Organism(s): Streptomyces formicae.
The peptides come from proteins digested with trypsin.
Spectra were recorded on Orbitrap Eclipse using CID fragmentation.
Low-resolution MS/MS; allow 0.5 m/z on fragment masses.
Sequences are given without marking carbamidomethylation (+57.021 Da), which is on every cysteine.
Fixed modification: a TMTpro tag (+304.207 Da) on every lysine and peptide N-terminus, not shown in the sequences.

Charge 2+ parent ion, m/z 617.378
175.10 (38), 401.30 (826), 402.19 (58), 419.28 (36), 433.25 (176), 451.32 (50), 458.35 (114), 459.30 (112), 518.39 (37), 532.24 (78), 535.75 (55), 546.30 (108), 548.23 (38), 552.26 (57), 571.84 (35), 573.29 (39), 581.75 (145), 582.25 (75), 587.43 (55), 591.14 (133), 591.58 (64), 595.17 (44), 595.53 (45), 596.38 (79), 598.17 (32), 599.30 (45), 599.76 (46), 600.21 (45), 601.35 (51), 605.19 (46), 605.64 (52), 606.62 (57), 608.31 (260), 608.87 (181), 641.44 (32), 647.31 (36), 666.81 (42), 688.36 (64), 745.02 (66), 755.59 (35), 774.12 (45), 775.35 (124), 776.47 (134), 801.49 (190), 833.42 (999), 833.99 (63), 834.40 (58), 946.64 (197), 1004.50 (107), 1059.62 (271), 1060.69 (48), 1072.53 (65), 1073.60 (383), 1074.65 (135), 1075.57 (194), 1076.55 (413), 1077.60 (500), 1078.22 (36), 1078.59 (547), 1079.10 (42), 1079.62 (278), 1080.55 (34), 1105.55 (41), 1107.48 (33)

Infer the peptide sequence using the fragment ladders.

From precursor m/z 617.378 and charge 2+, the neutral mass comes to 1232.741 Da.

y ions read from the C-terminal end; the starting point is water plus a proton (19.018):
y1 175.10: +156.08 = R
y3 401.30: +226.20 = a gap, perhaps E + P, or L/I + L/I
y(n) 587.43: +186.13 = a gap, perhaps W, or A + D, or E + G, or S + V
y(n) 688.36: +100.93 = T
y(n) 801.49: +113.13 = L/I
From the last y ion to the intact peptide (MH+): 432.26 = Q with the terminal +304.21

With a proton (1.007) as the starting point, the b ladder from the N-terminus reads:
b1 433.25: +432.24 = Q with the terminal +304.21
b2 546.30: +113.05 = L/I
b3 647.31: +101.01 = T
b(n) 833.42: +186.11 = a gap, perhaps W, or A + D, or E + G, or S + V
b(n) 946.64: +113.22 = L/I
b(n) 1059.62: +112.98 = L/I
Between the last b ion and the whole peptide (MH+ - H2O): 156.12 = R

Putting the steps together: QLT[186.11]LLR. This is not a full sequence. Each L may be isoleucine.

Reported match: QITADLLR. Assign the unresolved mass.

186.11: AD, 186.064 by calculation
Calculated mass 1232.741 Da; observed 1232.741 Da.

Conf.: 0.99
Explained peaks:
* 833.42 = b5
* 401.30 = y3
* 1059.62 = b7
* 608.31 = precursor-H2O 2+
* 946.64 = b6
* 801.49 = y7
* 433.25 = b1
* 546.30 = b2
* 688.36 = y6
* 402.19 = y3 iso1
* 587.43 = y5
* 1060.69 = b7 iso1
* 175.10 = y1
* 518.39 = a2
* 647.31 = b3